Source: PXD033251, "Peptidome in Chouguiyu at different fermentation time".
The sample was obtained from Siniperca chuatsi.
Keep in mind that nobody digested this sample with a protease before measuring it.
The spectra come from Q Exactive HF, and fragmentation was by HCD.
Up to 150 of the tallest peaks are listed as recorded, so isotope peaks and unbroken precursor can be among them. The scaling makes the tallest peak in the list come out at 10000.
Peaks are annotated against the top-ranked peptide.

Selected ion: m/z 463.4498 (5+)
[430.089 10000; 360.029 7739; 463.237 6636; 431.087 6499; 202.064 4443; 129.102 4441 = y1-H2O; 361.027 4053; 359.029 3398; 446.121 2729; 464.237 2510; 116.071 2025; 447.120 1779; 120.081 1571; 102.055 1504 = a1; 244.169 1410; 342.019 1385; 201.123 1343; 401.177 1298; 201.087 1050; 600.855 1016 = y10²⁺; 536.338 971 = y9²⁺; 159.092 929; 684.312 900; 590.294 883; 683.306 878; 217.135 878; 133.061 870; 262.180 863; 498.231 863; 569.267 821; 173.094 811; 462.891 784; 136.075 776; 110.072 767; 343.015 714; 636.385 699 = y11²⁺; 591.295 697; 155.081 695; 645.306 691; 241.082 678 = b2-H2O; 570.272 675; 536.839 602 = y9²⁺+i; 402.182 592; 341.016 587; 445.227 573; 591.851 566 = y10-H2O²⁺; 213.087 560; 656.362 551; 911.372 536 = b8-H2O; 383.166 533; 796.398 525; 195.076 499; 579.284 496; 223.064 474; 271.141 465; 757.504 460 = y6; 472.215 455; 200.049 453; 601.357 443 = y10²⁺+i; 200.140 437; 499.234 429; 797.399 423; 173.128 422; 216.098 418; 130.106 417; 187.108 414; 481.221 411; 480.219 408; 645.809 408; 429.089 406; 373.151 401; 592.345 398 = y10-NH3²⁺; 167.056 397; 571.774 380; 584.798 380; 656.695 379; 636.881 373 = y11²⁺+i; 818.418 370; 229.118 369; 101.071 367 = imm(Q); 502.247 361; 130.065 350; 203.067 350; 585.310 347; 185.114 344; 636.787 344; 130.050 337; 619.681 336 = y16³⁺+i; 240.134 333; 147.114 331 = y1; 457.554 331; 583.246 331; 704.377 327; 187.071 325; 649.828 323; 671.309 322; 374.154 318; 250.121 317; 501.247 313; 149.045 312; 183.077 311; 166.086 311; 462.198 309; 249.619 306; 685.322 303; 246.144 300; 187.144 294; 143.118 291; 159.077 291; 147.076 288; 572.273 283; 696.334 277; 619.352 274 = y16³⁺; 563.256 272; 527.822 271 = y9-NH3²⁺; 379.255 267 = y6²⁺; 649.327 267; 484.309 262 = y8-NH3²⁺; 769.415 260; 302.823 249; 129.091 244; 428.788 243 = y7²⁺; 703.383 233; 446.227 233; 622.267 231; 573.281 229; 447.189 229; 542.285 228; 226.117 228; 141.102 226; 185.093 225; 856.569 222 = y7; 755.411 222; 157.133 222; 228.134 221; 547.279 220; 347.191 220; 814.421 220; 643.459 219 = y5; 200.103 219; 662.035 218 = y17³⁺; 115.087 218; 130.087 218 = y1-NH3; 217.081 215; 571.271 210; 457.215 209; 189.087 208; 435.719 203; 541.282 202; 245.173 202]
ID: EEAQERADIAESQVNKLRVK - 0.90
Chemical formula: C96H165N31O35; Share of listed intensity explained: 13%; Bonds covered: 9 of 19; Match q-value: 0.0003; Neutral mass: 2312.213 Da